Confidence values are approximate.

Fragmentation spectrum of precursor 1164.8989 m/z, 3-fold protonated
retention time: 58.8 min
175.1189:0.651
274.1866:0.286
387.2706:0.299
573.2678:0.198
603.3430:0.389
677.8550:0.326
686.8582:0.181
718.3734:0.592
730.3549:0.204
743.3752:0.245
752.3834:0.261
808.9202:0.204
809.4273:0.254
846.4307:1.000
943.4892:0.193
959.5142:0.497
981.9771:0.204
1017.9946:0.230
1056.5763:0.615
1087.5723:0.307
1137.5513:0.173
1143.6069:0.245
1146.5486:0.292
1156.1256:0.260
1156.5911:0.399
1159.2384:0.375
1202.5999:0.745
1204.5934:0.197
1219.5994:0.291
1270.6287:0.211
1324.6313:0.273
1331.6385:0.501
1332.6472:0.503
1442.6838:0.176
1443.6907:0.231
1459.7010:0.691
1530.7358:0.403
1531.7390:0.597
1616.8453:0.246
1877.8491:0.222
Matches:
  C(cam)PTTLKELISQTMIC(cam)WAQEDQIQDSELVR (near certain)
PTMs: carbamidomethylation on C1 and carbamidomethylation on C15
Theoretical neutral mass: 3491.6735 Da
Explained intensity: 79%
Observed mass: 3491.675 Da
Order taken from the database: C1-L5, K6-L8, Q11-T12, C15-W16, S25-E26
Labelled peaks: 846.4307 (y7), 1202.5999 (y10), 1459.7010 (y12), 175.1189 (y1), 1056.5763 (b9), 1531.7390 (y13 13C), 718.3734 (y6), 1332.6472 (y11 13C), 1331.6385 (y11), 959.5142 (y8), 1530.7358 (y13), 603.3430 (y5), 677.8550 (b12-H2O++), 1087.5723 (y9), 387.2706 (y3), 274.1866 (y2), 752.3834 (b13++), 809.4273 (b14++ 13C), 1616.8453 (b14), 743.3752 (b13-H2O++), 1143.6069 (b10), 1443.6907 (y12-NH3 13C), 808.9202 (b14++), 981.9771 (b16++), 730.3549 (y12++), 573.2678 (b5), 943.4892 (b8), 686.8582 (b12++), 1442.6838 (y12-NH3)

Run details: Recorded for this sample: run type: standard. The peptide ions were fragmented by HCD. No biological sample was used; the peptides were synthesised.